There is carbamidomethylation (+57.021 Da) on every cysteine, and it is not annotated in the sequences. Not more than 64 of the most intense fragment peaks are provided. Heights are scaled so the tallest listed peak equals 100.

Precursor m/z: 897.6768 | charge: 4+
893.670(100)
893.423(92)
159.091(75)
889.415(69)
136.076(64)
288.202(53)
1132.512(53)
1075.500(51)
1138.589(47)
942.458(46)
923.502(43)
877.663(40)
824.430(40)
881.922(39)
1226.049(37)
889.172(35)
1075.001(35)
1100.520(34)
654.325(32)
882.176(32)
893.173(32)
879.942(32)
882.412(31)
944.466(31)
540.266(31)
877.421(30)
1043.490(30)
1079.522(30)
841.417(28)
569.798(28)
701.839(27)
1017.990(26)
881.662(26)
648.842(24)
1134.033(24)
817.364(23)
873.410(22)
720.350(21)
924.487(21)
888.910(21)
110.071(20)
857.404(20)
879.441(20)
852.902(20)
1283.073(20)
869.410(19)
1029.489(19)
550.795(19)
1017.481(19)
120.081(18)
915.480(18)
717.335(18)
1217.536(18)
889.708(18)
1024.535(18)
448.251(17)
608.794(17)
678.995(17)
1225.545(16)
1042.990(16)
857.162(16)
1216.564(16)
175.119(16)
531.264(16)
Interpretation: KYPIEHGIVTNWDDM[+15.9949]EKIWHHTFYNELR (highly likely, 90%)
Mods: oxidation on M15
Theoretical neutral mass: 3586.7092 Da
Explained intensity: 46%
Precursor neutral mass: 3586.678 Da
Order taken from the database: K1-I4, E5-T10, N11-W12, D14-I18, F23-E26
Marked peaks:
- imm. H, 110.07
- imm. F, 120.08
- imm. Y, 136.08
- imm. W, 159.09
- y1+, 175.12
- y2+, 288.20
- y8-H2O++, 531.26
- y8++, 540.27
- y9++, 608.79
- y15+++, 679.00
- y10++, 701.84
- y16+++, 717.34
- y18+++, 817.36
- y6+, 841.42
- parent-H2O++++, 893.17
- parent-NH3++++, 893.42
- parent-NH3++++ M+1, 893.67
- y7+, 942.46
- y15++, 1017.99
- y24+++, 1029.49
- y16-CH4SO++, 1043.49
- y16++, 1075.50
- y8+, 1079.52
- y9+, 1216.56
- y18++, 1225.55
- y18++ M+1, 1226.05

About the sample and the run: The material is from Homo sapiens. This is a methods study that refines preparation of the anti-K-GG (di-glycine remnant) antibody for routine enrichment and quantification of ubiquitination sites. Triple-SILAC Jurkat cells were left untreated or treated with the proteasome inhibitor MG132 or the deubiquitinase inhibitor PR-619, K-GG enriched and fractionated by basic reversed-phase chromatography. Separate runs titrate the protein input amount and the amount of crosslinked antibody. The spectra were recorded with HCD fragmentation.